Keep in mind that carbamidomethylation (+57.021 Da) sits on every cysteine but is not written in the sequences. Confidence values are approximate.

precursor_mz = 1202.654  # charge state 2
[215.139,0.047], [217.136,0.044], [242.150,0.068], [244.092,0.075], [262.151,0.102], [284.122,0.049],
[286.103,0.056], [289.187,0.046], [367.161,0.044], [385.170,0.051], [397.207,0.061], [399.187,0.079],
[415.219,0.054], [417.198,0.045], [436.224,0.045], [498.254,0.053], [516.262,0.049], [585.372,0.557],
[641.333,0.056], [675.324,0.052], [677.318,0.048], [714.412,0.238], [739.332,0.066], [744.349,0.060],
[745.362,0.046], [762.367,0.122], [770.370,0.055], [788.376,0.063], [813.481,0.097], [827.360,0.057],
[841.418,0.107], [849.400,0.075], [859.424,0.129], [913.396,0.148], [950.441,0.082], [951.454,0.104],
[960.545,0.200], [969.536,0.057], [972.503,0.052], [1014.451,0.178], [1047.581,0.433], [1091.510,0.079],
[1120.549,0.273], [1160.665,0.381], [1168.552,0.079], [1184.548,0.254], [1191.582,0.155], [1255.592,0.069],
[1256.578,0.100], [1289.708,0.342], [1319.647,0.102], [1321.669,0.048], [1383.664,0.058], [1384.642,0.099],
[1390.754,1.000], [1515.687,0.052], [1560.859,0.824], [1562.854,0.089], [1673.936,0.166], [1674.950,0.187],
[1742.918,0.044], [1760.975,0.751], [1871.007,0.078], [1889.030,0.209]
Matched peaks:
mz,ion
215.14,internal TL
242.15,internal LQ
262.15,y2
284.12,b3-18
385.17,b4-18
417.20,internal DSTL
498.25,b5-18
516.26,b5
585.37,y5
714.41,y6
813.48,y7
960.55,y8
1047.58,y9
1160.67,y10
1289.71,y11
1390.75,y12
1560.86,y13
1673.94,y14
1674.95,y14 isotope
1760.98,y15
1871.01,y16-18
1889.03,y16
Candidates:
1. VDSTLQSLK[Acetyl]TELSFVEPLISR (good)
Modified residues: acetylation on K9
Share of listed intensity explained: 62%
Bonds covered: 13 of 20
Order not fixed by the main ion series: V1-L5, P17-I19, S20-R21

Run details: Biological source: Staphylococcus aureus. The study asks how Staphylococcus aureus maintains population fitness in stationary phase after growth with excess glucose, proposing that acetate-induced protein damage triggers ClpXP-dependent cell death by degrading antioxidant capacity. Proteomes of a clpP mutant and wild type were compared in stationary phase, with three biological replicates per group. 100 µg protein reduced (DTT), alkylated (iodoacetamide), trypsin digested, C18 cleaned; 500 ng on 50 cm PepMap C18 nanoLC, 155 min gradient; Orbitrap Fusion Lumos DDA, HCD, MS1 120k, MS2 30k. Enzymatic digestion was performed using trypsin. Instrument used: Orbitrap Fusion Lumos.